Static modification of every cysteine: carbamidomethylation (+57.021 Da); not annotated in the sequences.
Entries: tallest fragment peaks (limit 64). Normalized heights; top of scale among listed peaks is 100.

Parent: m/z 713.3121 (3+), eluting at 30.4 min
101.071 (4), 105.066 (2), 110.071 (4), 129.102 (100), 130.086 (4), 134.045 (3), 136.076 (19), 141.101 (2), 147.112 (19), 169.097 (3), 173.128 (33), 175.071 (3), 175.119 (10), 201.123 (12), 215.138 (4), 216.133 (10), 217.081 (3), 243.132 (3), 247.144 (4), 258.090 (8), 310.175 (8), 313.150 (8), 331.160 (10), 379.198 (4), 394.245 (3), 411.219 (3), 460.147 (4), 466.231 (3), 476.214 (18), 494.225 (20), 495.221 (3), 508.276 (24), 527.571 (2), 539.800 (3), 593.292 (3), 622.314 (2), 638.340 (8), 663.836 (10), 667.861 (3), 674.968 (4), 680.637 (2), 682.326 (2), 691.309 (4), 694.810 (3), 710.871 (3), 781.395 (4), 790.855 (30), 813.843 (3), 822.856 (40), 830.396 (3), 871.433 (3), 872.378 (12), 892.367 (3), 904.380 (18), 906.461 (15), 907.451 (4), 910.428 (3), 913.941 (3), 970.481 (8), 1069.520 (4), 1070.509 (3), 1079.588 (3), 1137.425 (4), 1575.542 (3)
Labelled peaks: y1 +K at 147.112; y2 +Y at 310.175; y3 +T at 411.219; y4 +P at 508.276; y6 +CL at 781.395; y7 +E at 910.428; y9++ +KM(+15.99) at 593.292; y13++ at 822.856; y14++ +Y at 904.380; y16+++ +SK at 674.968; b3 +DSK at 331.160; b4 +Y at 494.225; y1-H2O at 129.102; y1-NH3 at 130.086; y13-CH4SO++ at 790.855; y13-H2O++ at 813.843; b3-H2O at 313.150; b4-H2O at 476.214; a2 at 175.071; a4 at 466.231; internal SKY at 379.198; internal PCSD at 460.147; imm. Y at 136.076
What it could be: {"DSKYPCSDKM(+15.99)ECLPTYK": "99%"}
PTMs: oxidation on M10
Chemical formula: C90H140N22O32S3
Monoisotopic mass: 2136.9166 Da
Intensity explained: 62%
Cleavages seen: 10 of 16
Protein: Stabilizer of axonemal microtubules 1 (SAXO1, Q8IYX7)
Taxon: Homo sapiens

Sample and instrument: The sample was prepared from Homo sapiens. Experimental condition: material: ejaculated spermatozoa. Digestion: trypsin. Ions fragmented via HCD.